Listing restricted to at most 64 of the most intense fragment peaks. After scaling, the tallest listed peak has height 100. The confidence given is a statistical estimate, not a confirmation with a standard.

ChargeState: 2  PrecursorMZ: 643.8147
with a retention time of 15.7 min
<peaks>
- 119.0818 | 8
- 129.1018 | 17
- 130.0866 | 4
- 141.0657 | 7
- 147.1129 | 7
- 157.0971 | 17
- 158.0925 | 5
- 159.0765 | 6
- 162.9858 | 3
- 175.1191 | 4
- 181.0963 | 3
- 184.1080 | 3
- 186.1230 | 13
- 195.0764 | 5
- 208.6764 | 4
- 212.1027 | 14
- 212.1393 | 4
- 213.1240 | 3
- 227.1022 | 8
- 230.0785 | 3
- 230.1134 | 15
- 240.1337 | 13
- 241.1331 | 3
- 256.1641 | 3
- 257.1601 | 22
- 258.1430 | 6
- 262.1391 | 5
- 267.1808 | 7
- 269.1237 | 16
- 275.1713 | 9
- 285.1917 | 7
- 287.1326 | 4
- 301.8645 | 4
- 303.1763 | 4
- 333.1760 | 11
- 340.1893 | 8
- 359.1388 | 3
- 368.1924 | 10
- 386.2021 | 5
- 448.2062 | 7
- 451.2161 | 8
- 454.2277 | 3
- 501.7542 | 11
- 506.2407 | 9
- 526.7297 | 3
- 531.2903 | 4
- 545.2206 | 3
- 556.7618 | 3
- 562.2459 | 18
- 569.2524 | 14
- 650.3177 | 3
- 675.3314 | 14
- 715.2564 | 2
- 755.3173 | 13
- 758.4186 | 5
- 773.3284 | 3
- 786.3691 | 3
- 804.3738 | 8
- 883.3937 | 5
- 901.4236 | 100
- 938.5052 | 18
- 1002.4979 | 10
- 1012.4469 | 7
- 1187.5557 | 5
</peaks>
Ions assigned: {"y1": 147.11, "y2": 262.14, "y3": 333.18, "y4": 448.21, "y5": 562.25, "y6": 675.33, "y7": 804.37, "y8": 901.42, "y8^2": 451.22, "y11": 1187.56, "b2": 157.10, "b3": 258.14, "b4": 386.20, "y1-17": 130.09, "y5-17": 545.22, "y7-18": 786.37, "y9-17": 1012.45, "y9-18^2": 506.24, "y10-18^2": 556.76, "b3-18": 240.13, "b4-18": 368.19, "a2": 129.10, "internal-GT-18": 141.07, "internal-GT": 159.08, "internal-TQ-18": 212.10, "internal-PE": 227.10, "internal-ND": 230.08, "internal-TQ": 230.11, "internal-GTQ-18": 269.12, "internal-GTQ": 287.13, "internal-PEI": 340.19, "internal-PEIN": 454.23, "internal-PEIND": 569.25}
Ranked matches: {"VGTQPEINDADK": "very strong"}
Modified residues: none
Elemental formula: C53H87N15O22
Precursor mass error: -0.1 ppm
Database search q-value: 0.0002
Residues the ladder does not order: none

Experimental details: Digested with trypsin. The instrument in this experiment was Q Exactive; ions were fragmented by HCD.